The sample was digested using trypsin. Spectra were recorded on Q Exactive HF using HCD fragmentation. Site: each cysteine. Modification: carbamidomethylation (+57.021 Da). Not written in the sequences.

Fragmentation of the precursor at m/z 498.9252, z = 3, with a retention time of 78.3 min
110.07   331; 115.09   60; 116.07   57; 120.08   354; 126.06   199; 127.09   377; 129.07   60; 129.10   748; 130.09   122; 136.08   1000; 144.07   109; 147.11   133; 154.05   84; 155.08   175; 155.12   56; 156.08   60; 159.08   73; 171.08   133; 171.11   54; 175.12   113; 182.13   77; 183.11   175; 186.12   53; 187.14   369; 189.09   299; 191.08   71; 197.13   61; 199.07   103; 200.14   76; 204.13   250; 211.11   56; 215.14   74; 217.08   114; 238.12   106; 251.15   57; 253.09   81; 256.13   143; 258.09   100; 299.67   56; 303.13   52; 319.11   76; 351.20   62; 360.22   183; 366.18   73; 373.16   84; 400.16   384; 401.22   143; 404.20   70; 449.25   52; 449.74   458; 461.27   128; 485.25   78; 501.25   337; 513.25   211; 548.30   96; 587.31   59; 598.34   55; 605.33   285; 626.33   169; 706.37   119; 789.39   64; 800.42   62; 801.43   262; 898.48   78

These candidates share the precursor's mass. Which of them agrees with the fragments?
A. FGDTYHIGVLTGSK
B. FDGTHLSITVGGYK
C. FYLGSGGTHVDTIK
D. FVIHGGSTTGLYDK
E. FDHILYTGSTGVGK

FDHILYTGSTGVGK, candidate E. Matched b and y ion counts: 1 for A, 1 for B, 1 for C, 2 for D and 10 for E.

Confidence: 0.99
Peak assignments: {"110.07": "imm(H)", "120.08": "imm(F)", "129.10": "y1-H2O", "130.09": "y1-NH3", "136.08": "imm(Y)", "147.11": "y1", "186.12": "y2-H2O", "204.13": "y2", "303.13": "GSTG internal", "360.22": "y4", "366.18": "DHI internal", "400.16": "b3", "461.27": "y5", "513.25": "b4", "548.30": "y6", "587.31": "y7-H2O", "605.33": "y7", "626.33": "b5", "706.37": "y8"}